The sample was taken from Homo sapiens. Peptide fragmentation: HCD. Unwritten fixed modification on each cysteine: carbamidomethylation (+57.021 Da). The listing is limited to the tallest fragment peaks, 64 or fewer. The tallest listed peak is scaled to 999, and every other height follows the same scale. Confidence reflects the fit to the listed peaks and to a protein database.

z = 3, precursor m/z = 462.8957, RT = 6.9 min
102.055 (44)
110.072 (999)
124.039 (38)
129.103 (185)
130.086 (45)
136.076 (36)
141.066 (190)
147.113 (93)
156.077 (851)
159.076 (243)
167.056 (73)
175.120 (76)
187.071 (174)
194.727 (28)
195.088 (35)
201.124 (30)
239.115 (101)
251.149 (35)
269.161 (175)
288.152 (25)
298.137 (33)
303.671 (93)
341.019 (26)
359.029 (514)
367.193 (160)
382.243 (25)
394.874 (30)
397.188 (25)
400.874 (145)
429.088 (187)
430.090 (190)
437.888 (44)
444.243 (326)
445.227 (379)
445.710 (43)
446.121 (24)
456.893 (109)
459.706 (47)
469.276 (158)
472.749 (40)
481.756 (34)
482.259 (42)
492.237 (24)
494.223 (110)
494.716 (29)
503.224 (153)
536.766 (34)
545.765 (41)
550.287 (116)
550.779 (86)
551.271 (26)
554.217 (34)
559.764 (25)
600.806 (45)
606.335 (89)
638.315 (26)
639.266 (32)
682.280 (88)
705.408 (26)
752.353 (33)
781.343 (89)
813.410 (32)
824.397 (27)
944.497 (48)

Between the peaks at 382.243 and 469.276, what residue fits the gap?
The interval measures 87.033 and matches serine (S), residue mass 87.032.

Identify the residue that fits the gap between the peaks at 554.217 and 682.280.
The match is glutamine (Q): gap 128.063, residue mass 128.059.

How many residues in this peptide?
12 residues long.

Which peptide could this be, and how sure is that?
GETHEQVHSILH - almost certain

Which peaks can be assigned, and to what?
102.06 is E immonium, 110.07 is H immonium, 156.08 is y1, 159.08 is a2, 187.07 is b2, 201.12 is SI internal, 239.12 is TH internal, 251.15 is y2-H2O, 269.16 is y2, 303.67 is y5^2, 367.19 is y9^3, 382.24 is y3, 400.87 is y10^3, 456.89 is p-H2O^3, 459.71 is b8^2, 469.28 is y4, 472.75 is y8-H2O^2, 481.76 is y8^2, 482.26 is y8^2 13C, 494.22 is b9-H2O^2, 494.72 is b9-NH3^2, 503.22 is b9^2, 550.29 is y9^2, 554.22 is b5, 559.76 is b10^2, 600.81 is y10^2, 606.34 is y5, 682.28 is b6, 705.41 is y6, 781.34 is b7, 944.50 is y8-H2O